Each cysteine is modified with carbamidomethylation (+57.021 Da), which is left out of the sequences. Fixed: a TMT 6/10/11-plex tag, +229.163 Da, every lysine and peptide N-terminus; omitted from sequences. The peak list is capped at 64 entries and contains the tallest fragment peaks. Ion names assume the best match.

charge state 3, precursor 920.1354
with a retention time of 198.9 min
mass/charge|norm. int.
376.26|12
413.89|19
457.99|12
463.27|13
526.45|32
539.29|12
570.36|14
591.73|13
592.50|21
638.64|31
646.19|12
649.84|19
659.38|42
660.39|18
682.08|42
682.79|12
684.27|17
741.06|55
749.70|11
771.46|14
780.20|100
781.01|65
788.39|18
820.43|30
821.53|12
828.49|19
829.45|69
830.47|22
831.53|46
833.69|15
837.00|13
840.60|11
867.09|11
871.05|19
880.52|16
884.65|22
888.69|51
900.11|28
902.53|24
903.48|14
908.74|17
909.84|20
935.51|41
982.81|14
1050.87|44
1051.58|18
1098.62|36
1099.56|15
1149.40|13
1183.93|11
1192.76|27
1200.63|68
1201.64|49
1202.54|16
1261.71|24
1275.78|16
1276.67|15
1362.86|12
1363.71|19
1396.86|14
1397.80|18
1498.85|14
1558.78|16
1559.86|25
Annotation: 376.26 (y1) | 638.64 (y8(2+)) | 659.38 (y3) | 660.39 (y3 M+1) | 682.08 (y9(2+)) | 780.20 (y11(2+)) | 788.39 (y4) | 902.53 (y5) | 903.48 (y5 M+1) | 1050.87 (b18(2+)) | 1200.63 (b10) | 1201.64 (b10 M+1) | 1275.78 (y8) | 1276.67 (y8 M+1) | 1362.86 (y9) | 1396.86 (b12) | 1558.78 (y11)
Likeliest peptide: SPPEDASSSLPVSPFENEPWK
Conf.: 0.90
Mods: only the fixed ones
Calculated monoisotopic mass: 2757.3903 Da
Bond coverage: 7 of 20
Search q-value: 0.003
Organism: Rattus norvegicus
Residues the ladder does not order: S1-L10, P11-V12, P14-E16, P19-W20

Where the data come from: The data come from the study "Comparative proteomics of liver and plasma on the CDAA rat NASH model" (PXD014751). Species sampled: Rattus norvegicus. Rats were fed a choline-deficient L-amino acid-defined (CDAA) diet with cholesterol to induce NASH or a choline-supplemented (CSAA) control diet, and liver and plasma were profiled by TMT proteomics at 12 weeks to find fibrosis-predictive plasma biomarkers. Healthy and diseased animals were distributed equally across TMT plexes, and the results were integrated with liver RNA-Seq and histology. The proteins had been digested by trypsin. The instrument in this experiment was Orbitrap Fusion Lumos; ions were fragmented by CID. Low-resolution MS/MS; allow 0.5 m/z on fragment masses.